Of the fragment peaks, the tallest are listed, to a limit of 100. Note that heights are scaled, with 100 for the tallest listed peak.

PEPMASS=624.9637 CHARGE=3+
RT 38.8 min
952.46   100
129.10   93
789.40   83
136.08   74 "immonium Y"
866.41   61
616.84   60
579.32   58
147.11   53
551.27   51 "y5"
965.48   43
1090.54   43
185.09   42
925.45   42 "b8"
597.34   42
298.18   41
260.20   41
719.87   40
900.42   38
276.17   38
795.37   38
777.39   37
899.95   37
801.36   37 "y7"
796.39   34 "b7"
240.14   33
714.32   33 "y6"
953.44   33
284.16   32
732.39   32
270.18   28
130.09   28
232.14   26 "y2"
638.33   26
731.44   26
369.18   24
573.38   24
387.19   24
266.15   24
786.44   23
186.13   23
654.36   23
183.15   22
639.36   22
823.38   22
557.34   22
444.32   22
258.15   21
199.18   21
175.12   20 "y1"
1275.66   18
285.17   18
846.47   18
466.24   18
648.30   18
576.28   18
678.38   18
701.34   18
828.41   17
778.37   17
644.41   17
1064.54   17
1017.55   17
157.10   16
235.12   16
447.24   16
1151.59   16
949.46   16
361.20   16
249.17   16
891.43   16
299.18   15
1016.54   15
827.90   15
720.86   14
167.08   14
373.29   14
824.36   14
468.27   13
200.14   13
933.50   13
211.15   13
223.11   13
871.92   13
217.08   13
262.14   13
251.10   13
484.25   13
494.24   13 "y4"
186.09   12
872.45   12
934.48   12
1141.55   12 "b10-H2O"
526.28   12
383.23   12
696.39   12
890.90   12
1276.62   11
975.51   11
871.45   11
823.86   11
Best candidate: RPQLGEDEFSYGFDGR [90%]
Elemental formula: C82H117N23O28 | Monoisotopic mass: 1871.8438 Da | Bonds covered: 8 of 15 | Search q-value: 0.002 | Protein match: Heterogeneous nuclear ribonucleoprotein U-like protein 2 (HNRNPUL2, Q1KMD3) | Residues: 324-339 | Taxon: Homo sapiens | Measured neutral mass: 1871.869 Da | Termini: one end was not made by the enzyme

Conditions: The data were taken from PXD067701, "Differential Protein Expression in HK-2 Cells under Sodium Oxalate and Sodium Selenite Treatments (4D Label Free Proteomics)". Derived from Homo sapiens. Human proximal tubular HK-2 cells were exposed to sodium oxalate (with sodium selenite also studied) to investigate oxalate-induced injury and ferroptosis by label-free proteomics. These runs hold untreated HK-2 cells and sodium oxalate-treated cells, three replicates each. Sample conditions: strain: HK-2; material: cells. For digestion, trypsin was used. MS instrument: Q Exactive | fragmentation: HCD.